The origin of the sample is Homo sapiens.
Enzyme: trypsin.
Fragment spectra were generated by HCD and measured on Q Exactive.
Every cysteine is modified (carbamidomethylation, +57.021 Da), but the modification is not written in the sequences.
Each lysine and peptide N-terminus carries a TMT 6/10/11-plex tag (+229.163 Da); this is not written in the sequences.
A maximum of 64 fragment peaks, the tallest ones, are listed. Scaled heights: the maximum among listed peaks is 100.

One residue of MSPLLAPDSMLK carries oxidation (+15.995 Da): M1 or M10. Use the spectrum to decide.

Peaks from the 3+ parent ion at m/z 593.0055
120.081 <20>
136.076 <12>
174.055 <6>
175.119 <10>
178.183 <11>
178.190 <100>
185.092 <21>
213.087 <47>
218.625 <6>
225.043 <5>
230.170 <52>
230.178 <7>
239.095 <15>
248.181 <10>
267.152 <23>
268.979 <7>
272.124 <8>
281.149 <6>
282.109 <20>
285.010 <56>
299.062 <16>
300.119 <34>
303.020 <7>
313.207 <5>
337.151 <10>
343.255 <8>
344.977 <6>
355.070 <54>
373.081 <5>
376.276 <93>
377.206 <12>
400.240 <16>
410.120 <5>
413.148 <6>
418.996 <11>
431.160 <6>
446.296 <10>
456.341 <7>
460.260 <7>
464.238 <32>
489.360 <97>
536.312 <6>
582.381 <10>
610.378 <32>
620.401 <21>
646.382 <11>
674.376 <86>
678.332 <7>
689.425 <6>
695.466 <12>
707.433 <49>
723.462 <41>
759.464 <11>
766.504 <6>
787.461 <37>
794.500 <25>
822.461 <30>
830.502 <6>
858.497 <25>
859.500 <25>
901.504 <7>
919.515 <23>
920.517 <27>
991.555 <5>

The modified residue is M1: M[+15.9949]SPLLAPDSMLK. The assignment to M1 agrees with b(4) at 674.376, y(4) at 707.433 and b(5) at 787.461, while the assignment to M10 does not.

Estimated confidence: almost certain
Annotation:
m/z 489.360: y(2)
m/z 376.276: y(1)
m/z 674.376: b(4)
m/z 230.170: intact tag
m/z 707.433: y(4)
m/z 723.462: b(5)-CH4SO
m/z 787.461: b(5)
m/z 300.119: internal-PDS
m/z 464.238: b(2)
m/z 610.378: b(4)-CH4SO
m/z 822.461: y(5)
m/z 794.500: b(6)-CH4SO
m/z 859.500: b(6) iso1
m/z 858.497: b(6)
m/z 919.515: y(6)
m/z 620.401: y(3)
m/z 282.109: internal-PDS-H2O
m/z 400.240: b(2)-CH4SO
m/z 377.206: b(1)
m/z 759.464: a(5)
m/z 646.382: a(4)
m/z 901.504: y(6)-H2O
m/z 460.260: y(6)++
m/z 431.160: internal-PDSM
m/z 689.425: y(4)-H2O
m/z 830.502: a(6)